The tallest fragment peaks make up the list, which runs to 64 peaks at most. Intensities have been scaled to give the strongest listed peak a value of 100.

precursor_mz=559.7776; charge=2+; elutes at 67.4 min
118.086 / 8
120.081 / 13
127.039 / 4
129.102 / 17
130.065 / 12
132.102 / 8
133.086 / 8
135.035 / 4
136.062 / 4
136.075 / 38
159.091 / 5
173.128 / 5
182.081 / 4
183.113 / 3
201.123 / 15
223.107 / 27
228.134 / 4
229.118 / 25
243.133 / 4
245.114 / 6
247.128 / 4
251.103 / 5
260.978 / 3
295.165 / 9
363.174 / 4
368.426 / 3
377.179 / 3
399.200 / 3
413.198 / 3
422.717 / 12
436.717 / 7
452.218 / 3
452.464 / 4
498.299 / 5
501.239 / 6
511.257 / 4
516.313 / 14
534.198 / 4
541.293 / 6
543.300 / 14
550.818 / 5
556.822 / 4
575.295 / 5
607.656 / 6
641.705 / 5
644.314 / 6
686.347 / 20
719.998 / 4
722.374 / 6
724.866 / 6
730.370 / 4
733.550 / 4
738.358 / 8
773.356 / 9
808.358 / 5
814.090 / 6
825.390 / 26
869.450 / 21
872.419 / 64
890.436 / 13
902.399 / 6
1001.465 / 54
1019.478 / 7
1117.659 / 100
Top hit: VEVRSDWEV
Probability correct: 95%
Modified residues: none
Elemental formula: C49H75N13O17
Intensity explained: 33%
Bond coverage: 5 of 8
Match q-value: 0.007
Taxon: Homo sapiens
Marked peaks:
m/z 872.419: b7
m/z 1001.465: b8
m/z 229.118: b2
m/z 686.347: b6
m/z 201.123: a2
m/z 890.436: y7
m/z 773.356: y6-H2O
m/z 118.086: y1
m/z 1019.478: y8
m/z 436.717: b7 2+
m/z 501.239: b8 2+
m/z 159.091: imm(W)
m/z 247.128: y2

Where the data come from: Sample: Homo sapiens. The peptides were not produced by a protease digestion step. Measured on LTQ FT.